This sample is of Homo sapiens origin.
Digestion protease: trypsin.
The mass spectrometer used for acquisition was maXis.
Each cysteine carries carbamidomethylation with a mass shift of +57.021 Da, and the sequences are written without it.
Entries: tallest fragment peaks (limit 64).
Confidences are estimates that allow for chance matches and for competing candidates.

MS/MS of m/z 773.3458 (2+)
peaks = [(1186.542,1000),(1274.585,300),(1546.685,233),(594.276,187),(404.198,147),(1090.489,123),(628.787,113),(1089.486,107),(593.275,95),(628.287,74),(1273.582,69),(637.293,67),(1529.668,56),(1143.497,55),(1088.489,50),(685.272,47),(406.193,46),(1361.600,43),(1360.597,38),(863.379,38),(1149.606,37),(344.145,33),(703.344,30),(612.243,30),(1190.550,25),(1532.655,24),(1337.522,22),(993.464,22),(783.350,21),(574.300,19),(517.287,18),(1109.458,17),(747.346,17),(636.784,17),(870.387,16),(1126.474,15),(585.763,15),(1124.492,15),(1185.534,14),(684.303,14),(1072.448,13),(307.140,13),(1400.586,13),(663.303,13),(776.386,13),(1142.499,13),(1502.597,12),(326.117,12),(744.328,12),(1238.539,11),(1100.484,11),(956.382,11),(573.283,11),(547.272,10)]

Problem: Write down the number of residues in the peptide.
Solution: Number of residues: 13.

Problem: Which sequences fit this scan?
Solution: WSSPPQCEGLPCK [0.99]

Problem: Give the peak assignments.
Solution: 404.198 y3; 628.787 y11-17(2+) 13C; 593.275 y10(2+); 628.287 y11-17(2+); 1088.489 y9; 863.379 y7; 703.344 y6; 574.300 y5; 517.287 y4; 636.784 y11(2+); 1124.492 b10-18; 1185.534 y10; 307.140 y2; 1142.499 b10

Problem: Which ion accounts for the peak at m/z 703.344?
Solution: The peak at m/z 703.344 is the ion y6, which here means the last 6 residues (EGLPCK), charge 1+.

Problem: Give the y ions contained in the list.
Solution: y2, y3, y4, y5, y6, y7, y9, y10 and y11.

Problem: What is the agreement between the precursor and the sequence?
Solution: With a calculated m/z of 773.3449, the error comes to +1.2 ppm.